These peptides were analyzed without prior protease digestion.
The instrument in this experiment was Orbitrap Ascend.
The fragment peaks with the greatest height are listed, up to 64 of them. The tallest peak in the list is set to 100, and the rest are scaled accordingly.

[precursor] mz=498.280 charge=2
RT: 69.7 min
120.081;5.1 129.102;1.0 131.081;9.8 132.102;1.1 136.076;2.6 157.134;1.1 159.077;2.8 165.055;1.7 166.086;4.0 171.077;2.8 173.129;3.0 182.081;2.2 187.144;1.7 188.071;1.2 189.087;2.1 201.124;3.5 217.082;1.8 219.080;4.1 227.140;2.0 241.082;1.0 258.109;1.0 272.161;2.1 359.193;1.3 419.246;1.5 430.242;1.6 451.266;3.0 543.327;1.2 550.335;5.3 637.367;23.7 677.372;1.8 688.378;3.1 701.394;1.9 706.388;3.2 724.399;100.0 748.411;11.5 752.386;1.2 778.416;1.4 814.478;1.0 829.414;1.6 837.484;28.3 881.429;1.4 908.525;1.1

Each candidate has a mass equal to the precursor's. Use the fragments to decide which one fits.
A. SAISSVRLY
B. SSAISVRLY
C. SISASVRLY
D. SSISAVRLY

A
The b and y ion matches total 13 for A, 8 for B, 9 for C and 6 for D.

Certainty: 0.99
Ions assigned: y(1) 182.08, y(3) 451.27, y(4) 550.34, y(5) 637.37, y(6) 724.40, y(7) 837.48, y(7)^2+ 419.25, y(8) 908.53, b(2) 159.08, b(3) 272.16, b(4) 359.19, b(7) 701.39, b(8) 814.48, y(6)-H2O 706.39, a(2) 131.08, internal IS-CO 173.13, internal IS 201.12, internal SSVR 430.24, immonium Y 136.08